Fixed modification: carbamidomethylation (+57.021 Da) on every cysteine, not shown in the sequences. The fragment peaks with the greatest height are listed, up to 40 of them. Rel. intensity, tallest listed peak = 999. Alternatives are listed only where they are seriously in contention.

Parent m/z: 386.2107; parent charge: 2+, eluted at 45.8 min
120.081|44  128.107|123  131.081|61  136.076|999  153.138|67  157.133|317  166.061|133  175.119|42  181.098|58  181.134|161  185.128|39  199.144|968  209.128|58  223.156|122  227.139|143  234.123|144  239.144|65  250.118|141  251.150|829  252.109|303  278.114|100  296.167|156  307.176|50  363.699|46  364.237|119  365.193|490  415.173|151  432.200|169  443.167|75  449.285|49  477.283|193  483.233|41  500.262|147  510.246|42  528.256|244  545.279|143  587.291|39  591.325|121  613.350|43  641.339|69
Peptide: LAIHNFG
ID confidence: low
Peak assignments: a2 157.13, immonium F 120.08, y5 587.29, b2 185.13

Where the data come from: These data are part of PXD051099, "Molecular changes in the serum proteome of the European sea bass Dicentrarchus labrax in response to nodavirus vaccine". The sample was sourced from Dicentrarchus labrax. Conditions of this sample: material: blood serum. The sample was digested using trypsin. Instrument used: Orbitrap Exploris 480.